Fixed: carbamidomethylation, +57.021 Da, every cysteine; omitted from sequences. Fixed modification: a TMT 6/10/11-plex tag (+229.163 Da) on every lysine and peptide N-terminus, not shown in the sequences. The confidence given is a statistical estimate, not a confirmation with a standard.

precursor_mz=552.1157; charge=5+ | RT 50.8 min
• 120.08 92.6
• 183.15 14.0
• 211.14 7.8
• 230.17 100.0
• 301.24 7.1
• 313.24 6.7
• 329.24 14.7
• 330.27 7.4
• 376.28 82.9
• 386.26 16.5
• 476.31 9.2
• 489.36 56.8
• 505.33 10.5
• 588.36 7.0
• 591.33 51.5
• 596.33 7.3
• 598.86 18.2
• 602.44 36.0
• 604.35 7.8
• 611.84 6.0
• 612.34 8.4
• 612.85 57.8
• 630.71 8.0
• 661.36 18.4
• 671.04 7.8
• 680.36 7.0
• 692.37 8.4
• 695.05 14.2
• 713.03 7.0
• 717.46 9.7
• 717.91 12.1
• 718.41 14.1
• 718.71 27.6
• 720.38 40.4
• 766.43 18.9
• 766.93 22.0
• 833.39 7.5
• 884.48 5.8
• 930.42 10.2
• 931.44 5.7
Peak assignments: y1 (376.28), y2 (489.36), y3 (602.44), y10²⁺ (718.41), y11²⁺ (766.93), y12³⁺ (630.71), b1 (329.24), b2 (476.31), b3 (591.33), b4 (720.38), b6²⁺ (612.85), b8²⁺ (717.91), a1 (301.24), internal PL-CO (183.15), internal PL (211.14), imm. F (120.08), whole tag (230.17)
Proposed peptides:
- VFDEFKPLVEEPQNLIK with an aluminium ion in place of three protons (+23.958 Da) (unlocalised) [very likely, 90%]
Protein: Albumin (ALB, P02768) | Protein's organism: Homo sapiens

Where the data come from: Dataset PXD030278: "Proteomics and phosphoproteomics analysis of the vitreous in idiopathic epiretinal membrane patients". The specimen is from Homo sapiens. The study characterizes the vitreous proteome and phosphoproteome of patients with idiopathic epiretinal membrane, compared with patients with idiopathic macular hole as controls, to find fibrosis-related biomarkers and therapeutic targets. Samples were TMT-labelled and pooled, with parallel reaction monitoring used for verification. Vitreous lysed with protease and phosphatase inhibitors, acetone-precipitated, trypsin-digested, TMT-labelled, high-pH RP fractionated into 9 fractions, IMAC phosphopeptide enrichment; nanoLC-MS/MS on Orbitrap Exploris 480 with FAIMS, DDA HCD. Sample conditions: material: vitreous humor. Protease for the digest: trypsin. The measurements used Orbitrap Exploris 480 as the mass spectrometer and HCD for fragmentation.